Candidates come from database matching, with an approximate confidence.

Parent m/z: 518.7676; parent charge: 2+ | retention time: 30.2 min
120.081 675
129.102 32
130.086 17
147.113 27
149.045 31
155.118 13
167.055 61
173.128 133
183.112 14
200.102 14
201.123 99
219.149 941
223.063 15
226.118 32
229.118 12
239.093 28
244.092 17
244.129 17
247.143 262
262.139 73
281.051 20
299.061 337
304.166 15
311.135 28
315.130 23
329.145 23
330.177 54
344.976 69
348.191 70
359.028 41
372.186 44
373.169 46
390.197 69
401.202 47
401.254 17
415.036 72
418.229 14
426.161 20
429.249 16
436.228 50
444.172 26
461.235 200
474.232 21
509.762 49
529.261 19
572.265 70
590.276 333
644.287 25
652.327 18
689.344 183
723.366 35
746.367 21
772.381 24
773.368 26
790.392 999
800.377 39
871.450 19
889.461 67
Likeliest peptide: FVTVEAQDK
ID confidence: very high, 99%
Mods: none
Error: -2.9 ppm
Backbone bonds with an ion: 8 of 8
From protein: Protocadherin alpha-C2 (PCDHAC2, Q9Y5I4)
Organism: Homo sapiens
Precursor neutral mass: 1035.521 Da
Order not fixed by the main ion series: none
Explained peaks: Imm-F at 120.081, y1-18 at 129.102, y1-17 at 130.086, y1 at 147.113, internal VT-28 at 173.128, internal VT-18 at 183.112, internal AQ at 200.102, internal VT at 201.123, a2 at 219.149, internal VE at 229.118, internal QD at 244.092, y2-18 at 244.129, b2 at 247.143, y2 at 262.139, internal EAQ-18 at 311.135, internal AQD at 315.130, internal EAQ at 329.145, b3-18 at 330.177, b3 at 348.191, y3-18 at 372.186, y3-17 at 373.169, y3 at 390.197, internal TVEA at 401.202, b4-18 at 429.249, y8-18^2+ at 436.228, internal EAQD at 444.172, y4 at 461.235, prec-18^2+ at 509.762, y5-18 at 572.265, y5 at 590.276, y6 at 689.344, y7-18 at 772.381, y7-17 at 773.368, y7 at 790.392, y8-18 at 871.450, y8 at 889.461

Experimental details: Source organism: Homo sapiens. Ions fragmented via HCD.